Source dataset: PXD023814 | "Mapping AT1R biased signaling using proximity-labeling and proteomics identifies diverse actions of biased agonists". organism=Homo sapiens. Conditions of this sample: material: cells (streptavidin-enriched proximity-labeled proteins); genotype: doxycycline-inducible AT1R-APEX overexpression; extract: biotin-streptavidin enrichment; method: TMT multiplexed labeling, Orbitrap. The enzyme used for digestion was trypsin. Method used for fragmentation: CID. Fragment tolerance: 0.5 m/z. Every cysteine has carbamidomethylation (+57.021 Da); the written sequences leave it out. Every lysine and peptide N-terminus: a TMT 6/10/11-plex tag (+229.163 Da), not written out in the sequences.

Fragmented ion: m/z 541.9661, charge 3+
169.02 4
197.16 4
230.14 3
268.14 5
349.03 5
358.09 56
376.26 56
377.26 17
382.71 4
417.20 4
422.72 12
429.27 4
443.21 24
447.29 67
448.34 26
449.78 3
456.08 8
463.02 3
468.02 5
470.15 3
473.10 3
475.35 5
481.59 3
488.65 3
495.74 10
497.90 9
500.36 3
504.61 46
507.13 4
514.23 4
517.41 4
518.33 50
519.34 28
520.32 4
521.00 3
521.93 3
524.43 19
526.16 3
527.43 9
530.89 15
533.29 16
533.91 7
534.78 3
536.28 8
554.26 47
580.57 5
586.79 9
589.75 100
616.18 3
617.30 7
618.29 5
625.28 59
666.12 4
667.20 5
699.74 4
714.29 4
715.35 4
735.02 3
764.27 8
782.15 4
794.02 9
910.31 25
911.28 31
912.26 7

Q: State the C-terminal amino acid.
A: Residue: lysine (K).

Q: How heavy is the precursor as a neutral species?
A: By the relation M = (m/z − 1.00728) × 3, M is 1622.876 Da.

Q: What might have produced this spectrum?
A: AFSMDEPVAAK
Certainty: 99%

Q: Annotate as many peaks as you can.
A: 358.09: y5 2+, 376.26: y1, 377.26: y1 M+1, 422.72: y6 2+, 429.27: y2-H2O, 447.29: y2, 500.36: y3-H2O, 504.61: b7 2+, 518.33: y3, 554.26: b8 2+, 589.75: b9 2+, 625.28: b10 2+, 910.31: b6

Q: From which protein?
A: G-protein coupled receptor family C group 5 member C (GPRC5C, Q9NQ84), residues 342 to 352.

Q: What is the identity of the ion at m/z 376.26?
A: m/z 376.26 represents y1, namely the last residue (K), charge 1+.